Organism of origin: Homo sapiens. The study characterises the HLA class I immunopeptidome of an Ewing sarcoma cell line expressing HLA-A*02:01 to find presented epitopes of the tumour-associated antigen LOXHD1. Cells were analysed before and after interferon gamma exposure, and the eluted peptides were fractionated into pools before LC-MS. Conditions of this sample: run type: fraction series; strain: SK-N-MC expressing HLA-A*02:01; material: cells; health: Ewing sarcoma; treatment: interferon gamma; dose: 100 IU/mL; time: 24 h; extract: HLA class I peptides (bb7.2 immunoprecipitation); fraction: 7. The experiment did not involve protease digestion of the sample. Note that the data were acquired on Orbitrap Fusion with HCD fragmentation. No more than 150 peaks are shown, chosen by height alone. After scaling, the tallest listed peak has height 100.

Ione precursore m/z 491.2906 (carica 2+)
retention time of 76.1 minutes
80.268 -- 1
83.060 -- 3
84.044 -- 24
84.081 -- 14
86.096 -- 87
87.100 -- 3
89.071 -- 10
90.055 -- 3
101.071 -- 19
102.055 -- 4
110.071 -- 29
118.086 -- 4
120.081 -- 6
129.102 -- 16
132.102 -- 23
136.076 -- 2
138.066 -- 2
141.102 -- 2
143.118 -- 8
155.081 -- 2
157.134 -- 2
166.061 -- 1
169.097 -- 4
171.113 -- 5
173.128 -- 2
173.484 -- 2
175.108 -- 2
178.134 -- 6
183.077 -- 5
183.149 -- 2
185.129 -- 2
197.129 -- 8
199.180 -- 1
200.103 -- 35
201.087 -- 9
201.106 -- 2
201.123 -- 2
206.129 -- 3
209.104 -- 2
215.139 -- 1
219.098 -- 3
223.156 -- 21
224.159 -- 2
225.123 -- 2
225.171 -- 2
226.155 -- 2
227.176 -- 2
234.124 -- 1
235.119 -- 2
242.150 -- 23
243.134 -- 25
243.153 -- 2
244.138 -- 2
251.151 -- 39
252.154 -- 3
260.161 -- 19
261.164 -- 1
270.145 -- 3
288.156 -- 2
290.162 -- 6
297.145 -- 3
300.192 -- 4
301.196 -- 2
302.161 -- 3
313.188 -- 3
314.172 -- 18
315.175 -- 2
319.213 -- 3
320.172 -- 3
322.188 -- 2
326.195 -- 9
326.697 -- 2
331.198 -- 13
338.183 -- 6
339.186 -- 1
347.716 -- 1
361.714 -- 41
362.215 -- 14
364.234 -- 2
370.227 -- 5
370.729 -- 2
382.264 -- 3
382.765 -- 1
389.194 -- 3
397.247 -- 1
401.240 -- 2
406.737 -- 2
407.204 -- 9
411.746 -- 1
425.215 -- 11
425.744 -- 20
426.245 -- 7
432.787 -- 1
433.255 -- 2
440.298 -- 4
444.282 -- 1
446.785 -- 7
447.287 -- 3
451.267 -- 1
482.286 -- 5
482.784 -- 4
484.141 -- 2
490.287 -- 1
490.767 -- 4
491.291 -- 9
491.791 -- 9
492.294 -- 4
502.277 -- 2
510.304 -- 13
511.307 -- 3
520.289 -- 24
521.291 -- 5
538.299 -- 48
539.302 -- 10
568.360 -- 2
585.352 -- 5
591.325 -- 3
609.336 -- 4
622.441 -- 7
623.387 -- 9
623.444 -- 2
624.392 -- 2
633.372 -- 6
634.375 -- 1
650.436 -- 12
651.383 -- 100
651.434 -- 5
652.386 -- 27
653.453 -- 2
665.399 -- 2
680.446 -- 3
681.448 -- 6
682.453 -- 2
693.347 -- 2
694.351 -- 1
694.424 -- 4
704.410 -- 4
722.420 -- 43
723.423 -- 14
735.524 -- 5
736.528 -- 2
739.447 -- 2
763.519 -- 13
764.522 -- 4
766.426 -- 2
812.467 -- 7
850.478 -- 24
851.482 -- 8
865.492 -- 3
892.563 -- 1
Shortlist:
- HLSSLIAQL [very strong]
Modified residues: none | Elemental formula: C44H76N12O13 | Share of listed intensity explained: 75% | Bond coverage: 7 of 8 | Source protein: Zinc finger protein RFP (TRIM27, P14373) | Residues: 228-236 | Neutral mass: 980.567 Da | Order taken from the database: H1-L2
Annotation:
  651.383 b6
  86.096 imm(L/I)
  538.299 b5
  722.420 b7
  361.714 b7²⁺
  251.151 b2
  200.103 internal AQ
  110.071 imm(H)
  652.386 b6 iso1
  243.134 y2-NH3
  84.044 imm(Q-NH3)
  520.289 b5-H2O
  850.478 b8
  242.150 y2-H2O
  132.102 y1
  223.156 a2
  425.744 b8²⁺
  260.161 y2
  101.071 imm(Q)
  314.172 y3-NH3
  723.423 b7 iso1
  362.215 b7²⁺ iso1
  510.304 a5
  331.198 y3
  425.215 b4
  539.302 b5 iso1
  407.204 b4-H2O
  491.791 p²⁺ iso1
  491.291 p²⁺
  623.387 a6
  326.195 b6²⁺
  851.482 b8 iso1
  426.245 b8²⁺ iso1
  338.183 b3
  633.372 b6-H2O
  521.291 b5-H2O iso1
  482.286 p-H2O²⁺
  704.410 b7-H2O
  492.294 p²⁺ iso2
  482.784 p-H2O²⁺ iso1
  694.424 a7
  320.172 b3-H2O
  270.145 internal LSS-H2O
  252.154 b2 iso1
  87.100 imm(L/I) iso1
  511.307 a5 iso1
  313.188 y3-H2O
  201.106 internal AQ iso1
  157.134 internal IA-CO
  185.129 internal IA
  624.392 a6 iso1
  288.156 internal LSS
  244.138 y2-NH3 iso1
  326.697 b6²⁺ iso1
  173.128 internal LS-CO
  401.240 internal LSSL
  243.153 y2-H2O iso1
  224.159 a2 iso1
  227.176 internal LI
  201.123 internal LS
  315.175 y3-NH3 iso1
  261.164 y2 iso1
  634.375 b6-H2O iso1
  444.282 y4
  199.180 internal LI-CO
  339.186 b3 iso1
Likely interfering peptide: AVFPHLTVV (2+, m/z 491.79): y1 118.086, b2 171.113, y6 665.399, b7 766.426, y7 812.467, b8 865.492